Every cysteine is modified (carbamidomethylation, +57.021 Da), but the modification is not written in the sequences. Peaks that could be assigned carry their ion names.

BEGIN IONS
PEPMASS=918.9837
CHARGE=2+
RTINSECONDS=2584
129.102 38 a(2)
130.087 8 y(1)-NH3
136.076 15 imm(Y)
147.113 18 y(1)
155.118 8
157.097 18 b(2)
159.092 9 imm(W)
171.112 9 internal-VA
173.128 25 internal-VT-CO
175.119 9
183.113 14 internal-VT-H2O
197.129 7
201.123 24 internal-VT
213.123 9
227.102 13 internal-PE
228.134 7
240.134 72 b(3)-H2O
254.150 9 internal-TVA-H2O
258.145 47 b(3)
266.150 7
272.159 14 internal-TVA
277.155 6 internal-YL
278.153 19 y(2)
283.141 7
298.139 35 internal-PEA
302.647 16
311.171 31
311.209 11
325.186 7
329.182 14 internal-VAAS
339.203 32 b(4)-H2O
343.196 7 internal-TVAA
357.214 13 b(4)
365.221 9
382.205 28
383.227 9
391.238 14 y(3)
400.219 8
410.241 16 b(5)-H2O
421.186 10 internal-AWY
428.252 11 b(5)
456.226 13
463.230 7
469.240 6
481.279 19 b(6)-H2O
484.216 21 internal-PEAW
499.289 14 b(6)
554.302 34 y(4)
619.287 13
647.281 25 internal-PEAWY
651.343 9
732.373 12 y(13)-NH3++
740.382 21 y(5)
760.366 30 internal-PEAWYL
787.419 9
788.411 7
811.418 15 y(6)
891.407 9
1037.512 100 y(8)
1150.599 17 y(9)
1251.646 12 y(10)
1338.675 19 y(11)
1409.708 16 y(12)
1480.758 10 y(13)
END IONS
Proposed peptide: GVTVAASTIPEAWYLMK, very strong
PTMs: none
Theoretical neutral mass: 1835.9492 Da
Error: +2.0 ppm
Matched intensity: 78%
Bonds covered: 14 of 16
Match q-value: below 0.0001
Protein match: Alpha adducin (EmuJ_000104300, A0A087VY88)
Residues: 250-266
Organism: Echinococcus multilocularis
Observed mass: 1835.953 Da
Residues the ladder does not order: G1-V2, P10-E11

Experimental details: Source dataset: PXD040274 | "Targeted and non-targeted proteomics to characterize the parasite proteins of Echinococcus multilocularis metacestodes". Origin (species): Echinococcus multilocularis. Conditions of this sample: material: metacestode vesicle tissue; method: nanoLC C18, Q Exactive, data-dependent label-free. Proteins were cut into peptides with trypsin. Acquired with HCD fragmentation.